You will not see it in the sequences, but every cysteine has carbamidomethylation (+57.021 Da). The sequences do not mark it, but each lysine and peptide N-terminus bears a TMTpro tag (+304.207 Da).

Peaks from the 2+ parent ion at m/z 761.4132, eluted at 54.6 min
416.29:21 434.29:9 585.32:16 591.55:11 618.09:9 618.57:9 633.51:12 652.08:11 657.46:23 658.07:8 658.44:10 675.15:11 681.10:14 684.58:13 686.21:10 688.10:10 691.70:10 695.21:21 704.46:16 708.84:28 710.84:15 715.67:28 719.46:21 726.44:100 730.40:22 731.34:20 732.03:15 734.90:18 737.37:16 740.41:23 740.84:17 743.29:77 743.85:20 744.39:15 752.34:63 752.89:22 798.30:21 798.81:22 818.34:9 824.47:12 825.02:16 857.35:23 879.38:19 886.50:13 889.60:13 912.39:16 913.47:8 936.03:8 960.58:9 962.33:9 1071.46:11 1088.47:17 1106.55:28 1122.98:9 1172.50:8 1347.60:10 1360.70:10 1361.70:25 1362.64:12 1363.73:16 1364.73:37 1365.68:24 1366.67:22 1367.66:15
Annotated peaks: 416.29: y3; 818.34: y7; 889.60: y8; 960.58: y9; 434.29: b1; 633.51: b3; 704.46: b4; 1106.55: b8; 1347.60: b10; 886.50: b6-H2O; 1088.47: y10 or b8-H2O; 752.34: prec-H2O++
Putative peptide: EQAASLSDQLR
Posterior probability: 99%
Modifications: only the fixed ones
Elemental formula: C57[13C]7H109N17[15N]2O23
Monoisotopic mass: 1520.8119 Da
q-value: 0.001
Precursor neutral mass: 1520.812 Da

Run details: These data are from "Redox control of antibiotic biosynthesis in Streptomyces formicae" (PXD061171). Sampled organism(s): Streptomyces formicae. Conditions of this sample: material: whole-cell biomass; medium: SFM agar; time: 5 days growth. The protein sample was treated with trypsin for digestion. Run on Orbitrap Eclipse, fragmented with CID. The fragment scans are low resolution (about ±0.5 m/z).